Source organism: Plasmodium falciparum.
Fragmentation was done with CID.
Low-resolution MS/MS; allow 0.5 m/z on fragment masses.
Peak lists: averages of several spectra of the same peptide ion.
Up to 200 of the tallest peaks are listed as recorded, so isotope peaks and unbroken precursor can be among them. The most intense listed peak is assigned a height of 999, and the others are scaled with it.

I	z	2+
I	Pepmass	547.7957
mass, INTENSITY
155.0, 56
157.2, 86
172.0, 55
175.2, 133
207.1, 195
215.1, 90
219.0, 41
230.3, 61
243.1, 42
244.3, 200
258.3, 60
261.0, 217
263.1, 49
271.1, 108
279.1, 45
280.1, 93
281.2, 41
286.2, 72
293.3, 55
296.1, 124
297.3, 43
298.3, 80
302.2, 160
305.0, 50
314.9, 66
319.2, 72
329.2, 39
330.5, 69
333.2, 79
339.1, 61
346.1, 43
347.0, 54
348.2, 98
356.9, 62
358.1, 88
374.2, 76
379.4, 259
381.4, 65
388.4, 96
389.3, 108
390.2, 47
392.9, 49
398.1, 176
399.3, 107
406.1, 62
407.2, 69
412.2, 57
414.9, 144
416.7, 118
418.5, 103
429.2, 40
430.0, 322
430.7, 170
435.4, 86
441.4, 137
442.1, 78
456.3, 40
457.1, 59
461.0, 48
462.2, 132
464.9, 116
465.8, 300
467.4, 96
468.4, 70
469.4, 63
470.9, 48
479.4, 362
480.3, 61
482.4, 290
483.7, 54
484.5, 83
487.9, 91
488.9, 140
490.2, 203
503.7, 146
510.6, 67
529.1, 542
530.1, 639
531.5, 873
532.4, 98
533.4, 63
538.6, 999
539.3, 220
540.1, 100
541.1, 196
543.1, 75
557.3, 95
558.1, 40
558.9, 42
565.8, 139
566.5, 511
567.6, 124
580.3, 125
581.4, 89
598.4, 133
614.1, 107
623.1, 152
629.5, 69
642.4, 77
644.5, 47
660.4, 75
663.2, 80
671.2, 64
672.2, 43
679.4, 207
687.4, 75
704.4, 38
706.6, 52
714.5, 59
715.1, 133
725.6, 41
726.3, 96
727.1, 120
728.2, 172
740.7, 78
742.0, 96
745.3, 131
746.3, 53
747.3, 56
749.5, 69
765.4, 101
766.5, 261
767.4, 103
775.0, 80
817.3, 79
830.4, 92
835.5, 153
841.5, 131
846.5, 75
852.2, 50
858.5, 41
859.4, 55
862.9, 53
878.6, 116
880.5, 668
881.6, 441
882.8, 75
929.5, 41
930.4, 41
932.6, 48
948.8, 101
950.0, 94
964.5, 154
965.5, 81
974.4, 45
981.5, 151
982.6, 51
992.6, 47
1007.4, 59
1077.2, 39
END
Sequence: ITNSISFANK
Match confidence: 0.99
PTMs: none
Formula: C48H79N13O16
Assignments: 261.0 is y2, 479.4 is y4, 566.5 is y5, 679.4 is y6, 766.5 is y7, 880.5 is y8, 981.5 is y9, 215.1 is b2, 329.2 is b3, 529.1 is b5, 462.2 is y4-NH3, 964.5 is y9-NH3, 598.4 is b6-H2O, 538.6 is prec-H2O²⁺, 480.3 is y4+i, 567.6 is y5+i, 767.4 is y7+i, 881.6 is y8+i, 965.5 is y9-NH3+i, 982.6 is y9+i